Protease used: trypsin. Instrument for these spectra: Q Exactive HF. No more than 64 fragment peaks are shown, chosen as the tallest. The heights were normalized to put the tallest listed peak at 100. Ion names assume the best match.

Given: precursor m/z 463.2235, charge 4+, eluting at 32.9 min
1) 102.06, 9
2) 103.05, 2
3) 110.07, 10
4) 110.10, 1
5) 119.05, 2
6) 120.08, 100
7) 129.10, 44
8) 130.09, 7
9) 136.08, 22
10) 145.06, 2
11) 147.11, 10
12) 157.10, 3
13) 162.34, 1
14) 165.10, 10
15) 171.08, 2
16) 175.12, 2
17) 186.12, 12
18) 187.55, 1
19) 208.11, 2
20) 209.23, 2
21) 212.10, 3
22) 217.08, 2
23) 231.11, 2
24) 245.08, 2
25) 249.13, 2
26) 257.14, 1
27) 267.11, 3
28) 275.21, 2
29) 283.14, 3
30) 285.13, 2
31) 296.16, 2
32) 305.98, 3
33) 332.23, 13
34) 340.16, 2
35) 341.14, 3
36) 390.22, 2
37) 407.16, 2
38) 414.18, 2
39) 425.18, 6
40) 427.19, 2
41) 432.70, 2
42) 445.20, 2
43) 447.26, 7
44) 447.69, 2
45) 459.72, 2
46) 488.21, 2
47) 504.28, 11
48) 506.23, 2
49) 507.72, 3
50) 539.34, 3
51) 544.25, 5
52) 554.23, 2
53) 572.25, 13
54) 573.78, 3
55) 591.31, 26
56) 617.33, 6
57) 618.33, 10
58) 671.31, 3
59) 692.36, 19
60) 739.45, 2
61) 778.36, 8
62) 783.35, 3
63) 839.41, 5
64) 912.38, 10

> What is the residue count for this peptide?
It contains 17 residues.

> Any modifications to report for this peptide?
Modifications to report: none.

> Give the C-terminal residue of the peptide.
Lysine [K].

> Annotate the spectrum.
mz,ion
147.11,y1
275.21,y2
332.23,y3
447.26,y4
504.28,y5
591.31,y6
296.16,y6 2+
692.36,y7
157.10,b2
671.31,b6
506.23,b9 2+
130.09,y1-NH3
432.70,b8-H2O 2+
129.10,a2
145.06,int SG
186.12,int GK
212.10,int PN
231.11,int FT-H2O
249.13,int FT
267.11,int EH
285.13,int HF
341.14,int PNE
414.18,int EHF
425.18,int GTEH
488.21,int FPNE
102.06,imm(E)
110.07,imm(H)
120.08,imm(F)

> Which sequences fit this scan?
VGTEHFPNEFTSGDGKK (almost certain)